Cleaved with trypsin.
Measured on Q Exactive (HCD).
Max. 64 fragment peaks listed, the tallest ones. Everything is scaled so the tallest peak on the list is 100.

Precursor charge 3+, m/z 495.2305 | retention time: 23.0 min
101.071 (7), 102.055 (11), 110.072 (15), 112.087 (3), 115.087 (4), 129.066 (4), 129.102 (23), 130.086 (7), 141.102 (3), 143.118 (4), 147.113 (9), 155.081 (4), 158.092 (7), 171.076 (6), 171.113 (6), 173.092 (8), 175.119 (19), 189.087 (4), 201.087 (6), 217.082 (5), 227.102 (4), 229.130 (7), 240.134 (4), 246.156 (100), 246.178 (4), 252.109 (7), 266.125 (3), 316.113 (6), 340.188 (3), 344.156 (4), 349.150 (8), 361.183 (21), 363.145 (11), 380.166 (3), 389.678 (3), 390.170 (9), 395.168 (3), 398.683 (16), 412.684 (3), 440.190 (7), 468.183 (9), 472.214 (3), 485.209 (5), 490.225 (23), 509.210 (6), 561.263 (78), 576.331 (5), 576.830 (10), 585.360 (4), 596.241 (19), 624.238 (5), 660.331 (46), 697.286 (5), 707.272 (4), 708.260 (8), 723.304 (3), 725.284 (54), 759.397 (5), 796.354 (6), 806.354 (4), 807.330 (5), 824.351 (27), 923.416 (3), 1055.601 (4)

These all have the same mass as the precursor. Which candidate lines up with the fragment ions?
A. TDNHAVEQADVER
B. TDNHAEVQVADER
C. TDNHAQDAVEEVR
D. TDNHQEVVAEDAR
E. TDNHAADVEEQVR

Pick D, TDNHQEVVAEDAR.

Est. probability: 0.99
Peak assignments:
m/z 101.071: immonium Q
m/z 102.055: immonium E
m/z 110.072: immonium H
m/z 112.087: immonium R-NH3
m/z 143.118: int VA-CO
m/z 158.092: y1-NH3
m/z 171.113: int VA
m/z 173.092: int AE-CO
m/z 175.119: y1
m/z 189.087: a2
m/z 201.087: int AE
m/z 217.082: b2
m/z 229.130: y2-NH3
m/z 246.156: y2
m/z 252.109: int NH
m/z 266.125: int HQ
m/z 316.113: int AED
m/z 344.156: y3-NH3
m/z 361.183: y3
m/z 363.145: b6++
m/z 380.166: int NHQ
m/z 395.168: int HQE
m/z 412.684: b7++
m/z 440.190: a4
m/z 468.183: b4
m/z 472.214: y4-H2O
m/z 490.225: y4
m/z 509.210: int NHQE
m/z 561.263: y5
m/z 596.241: b5
m/z 660.331: y6
m/z 697.286: a6
m/z 707.272: b6-H2O
m/z 708.260: b6-NH3
m/z 725.284: b6
m/z 759.397: y7
m/z 796.354: a7
m/z 807.330: b7-NH3
m/z 824.351: b7
m/z 923.416: b8